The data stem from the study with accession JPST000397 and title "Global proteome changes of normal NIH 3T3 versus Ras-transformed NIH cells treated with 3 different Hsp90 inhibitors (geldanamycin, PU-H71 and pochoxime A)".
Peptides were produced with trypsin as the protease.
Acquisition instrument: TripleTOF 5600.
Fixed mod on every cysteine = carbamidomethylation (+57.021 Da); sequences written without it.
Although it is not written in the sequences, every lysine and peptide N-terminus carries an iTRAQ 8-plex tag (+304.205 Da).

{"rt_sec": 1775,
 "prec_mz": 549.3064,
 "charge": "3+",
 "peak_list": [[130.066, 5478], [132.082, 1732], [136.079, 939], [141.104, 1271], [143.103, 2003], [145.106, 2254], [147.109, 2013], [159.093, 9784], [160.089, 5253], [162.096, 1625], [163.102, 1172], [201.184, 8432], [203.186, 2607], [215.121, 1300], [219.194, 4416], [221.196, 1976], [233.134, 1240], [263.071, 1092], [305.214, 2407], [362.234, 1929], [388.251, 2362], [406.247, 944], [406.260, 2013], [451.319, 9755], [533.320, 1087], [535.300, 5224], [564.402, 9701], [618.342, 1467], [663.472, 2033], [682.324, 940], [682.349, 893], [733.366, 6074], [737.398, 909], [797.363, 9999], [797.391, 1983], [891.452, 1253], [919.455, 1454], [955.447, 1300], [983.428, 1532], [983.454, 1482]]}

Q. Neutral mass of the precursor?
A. M = (m/z − 1.00728) × 3 = 1644.897 Da.

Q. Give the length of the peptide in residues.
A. The peptide is 8 residues long.

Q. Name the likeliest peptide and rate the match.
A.
- TEM[+15.9949]DWVLK: confident, 99%

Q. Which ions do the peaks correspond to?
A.
159.093: imm. W
263.071: internal M[+15.9949]D
305.214: tag ion
406.260: b1
451.319: y1
535.300: b2
564.402: y2
618.342: b3-CH4SO
663.472: y3
682.349: b3
733.366: b4-CH4SO
797.363: b4
955.447: a5
983.454: b5